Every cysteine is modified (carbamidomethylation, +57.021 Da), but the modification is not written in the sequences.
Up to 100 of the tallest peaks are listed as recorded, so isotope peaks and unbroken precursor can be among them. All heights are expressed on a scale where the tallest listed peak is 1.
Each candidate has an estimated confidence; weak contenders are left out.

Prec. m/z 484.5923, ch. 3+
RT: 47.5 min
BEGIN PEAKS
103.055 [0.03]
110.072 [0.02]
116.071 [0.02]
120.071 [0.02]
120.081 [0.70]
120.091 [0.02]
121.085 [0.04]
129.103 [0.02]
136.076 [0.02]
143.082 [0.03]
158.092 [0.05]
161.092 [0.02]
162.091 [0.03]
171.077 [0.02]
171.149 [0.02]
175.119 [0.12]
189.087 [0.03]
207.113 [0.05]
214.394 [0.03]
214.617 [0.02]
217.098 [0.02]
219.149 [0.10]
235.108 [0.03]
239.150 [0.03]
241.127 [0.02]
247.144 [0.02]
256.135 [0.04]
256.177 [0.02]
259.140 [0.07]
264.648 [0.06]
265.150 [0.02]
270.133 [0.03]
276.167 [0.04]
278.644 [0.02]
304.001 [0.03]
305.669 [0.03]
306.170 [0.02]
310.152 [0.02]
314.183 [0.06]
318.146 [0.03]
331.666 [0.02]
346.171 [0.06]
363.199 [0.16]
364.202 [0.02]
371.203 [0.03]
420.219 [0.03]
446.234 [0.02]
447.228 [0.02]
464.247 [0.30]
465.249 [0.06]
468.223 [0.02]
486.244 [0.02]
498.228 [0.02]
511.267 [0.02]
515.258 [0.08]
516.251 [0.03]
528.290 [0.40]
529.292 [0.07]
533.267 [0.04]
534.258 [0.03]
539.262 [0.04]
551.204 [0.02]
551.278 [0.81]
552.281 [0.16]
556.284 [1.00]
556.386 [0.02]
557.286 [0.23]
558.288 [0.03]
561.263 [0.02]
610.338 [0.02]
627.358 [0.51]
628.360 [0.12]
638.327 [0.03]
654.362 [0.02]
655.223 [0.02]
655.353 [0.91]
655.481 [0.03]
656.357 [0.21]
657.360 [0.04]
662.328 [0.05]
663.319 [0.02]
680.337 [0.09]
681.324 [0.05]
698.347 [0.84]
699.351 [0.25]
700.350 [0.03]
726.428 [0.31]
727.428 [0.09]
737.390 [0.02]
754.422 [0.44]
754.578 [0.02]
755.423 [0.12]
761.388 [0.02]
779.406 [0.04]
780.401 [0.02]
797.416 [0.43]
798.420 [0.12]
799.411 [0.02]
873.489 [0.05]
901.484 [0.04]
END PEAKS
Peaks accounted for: 120.081 -> b2-NH3 2+, 158.092 -> y1-NH3, 161.092 -> internal ST-CO, 171.077 -> internal ST-H2O, 175.119 -> y1, 189.087 -> internal ST, 207.113 -> internal FS-CO, 217.098 -> internal FS-H2O, 219.149 -> internal VF-CO, 235.108 -> internal FS, 239.150 -> b2-NH3, 247.144 -> internal VF, 256.177 -> b2, 259.140 -> y2-NH3, 270.133 -> b5-NH3 2+, 276.167 -> y2, 278.644 -> b5 2+, 346.171 -> y3-NH3, 363.199 -> y3, 364.202 -> y3 isotope, 371.203 -> b3, 446.234 -> y4-H2O, 464.247 -> y4, 465.249 -> y4 isotope, 468.223 -> b4-NH3, 528.290 -> a5, 529.292 -> a5 isotope, 533.267 -> y5-H2O, 539.262 -> b5-NH3, 551.278 -> y5, 552.281 -> y5 isotope, 556.284 -> b5, 557.286 -> b5 isotope, 558.288 -> b5 2nd isotope, 627.358 -> a6, 628.360 -> a6 isotope, 638.327 -> b6-NH3, 655.353 -> b6, 656.357 -> b6 isotope, 657.360 -> b6 2nd isotope, 680.337 -> y6-H2O, 681.324 -> y6-NH3, 698.347 -> y6, 699.351 -> y6 isotope, 700.350 -> y6 2nd isotope, 726.428 -> a7, 727.428 -> a7 isotope, 737.390 -> b7-NH3, 754.422 -> b7, 755.423 -> b7 isotope, 779.406 -> y7-H2O, 797.416 -> y7, 798.420 -> y7 isotope, 873.489 -> a8, 901.484 -> b8
Sequence: VRDNAVVFSTSTR 99%
Calculated monoisotopic mass: 1450.7528 Da; Precursor error: +1.5 ppm; Matched intensity: 89%; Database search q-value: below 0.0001; Protein: Aconitate hydratase B (acnB, A0AAI8QH17); Protein positions: 783-795; Taxon: Helicobacter cinaedi; Precursor neutral mass: 1450.755 Da

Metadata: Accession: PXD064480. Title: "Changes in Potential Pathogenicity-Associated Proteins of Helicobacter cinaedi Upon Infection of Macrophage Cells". The sample comes from Helicobacter cinaedi CCUG 18818 = ATCC BAA-847. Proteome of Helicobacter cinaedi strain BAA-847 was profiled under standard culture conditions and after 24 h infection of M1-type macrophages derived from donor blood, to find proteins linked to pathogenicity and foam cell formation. Sample conditions: strain: ATCC BAA-847. Proteolysis was carried out with trypsin. The measurements were made on Q Exactive HF.